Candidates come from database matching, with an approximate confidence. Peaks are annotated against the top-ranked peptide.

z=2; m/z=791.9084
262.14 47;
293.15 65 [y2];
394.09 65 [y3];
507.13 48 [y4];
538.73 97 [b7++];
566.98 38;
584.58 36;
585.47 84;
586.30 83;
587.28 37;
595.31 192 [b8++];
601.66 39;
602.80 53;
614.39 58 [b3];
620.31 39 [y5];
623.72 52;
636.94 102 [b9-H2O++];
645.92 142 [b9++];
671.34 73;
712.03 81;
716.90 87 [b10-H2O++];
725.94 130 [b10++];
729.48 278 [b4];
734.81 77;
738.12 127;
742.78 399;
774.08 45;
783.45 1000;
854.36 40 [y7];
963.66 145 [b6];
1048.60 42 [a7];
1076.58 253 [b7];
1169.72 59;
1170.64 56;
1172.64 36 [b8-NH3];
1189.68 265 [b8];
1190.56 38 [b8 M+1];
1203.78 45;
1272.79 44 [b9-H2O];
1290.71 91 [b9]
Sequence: [TMT6plex]-RVEDAYILTC[Carbamidomethyl]N (confidence 99%)
Mods: a TMT 6/10/11-plex tag on the N-terminus and carbamidomethylation on C10; Elemental formula: C65[13C]4H112N17[15N]O22S; Theoretical neutral mass: 1581.8024 Da; Intensity explained: 48%; Bonds covered: 7 of 10; From protein: T-complex protein 1 subunit zeta (CCT6A, P40227); Taxon: Homo sapiens

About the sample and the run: Sample source (organism): Homo sapiens. The digest was prepared with trypsin. Instrument: Orbitrap Fusion; fragmentation: CID. The fragment scans are low resolution (about ±0.5 m/z).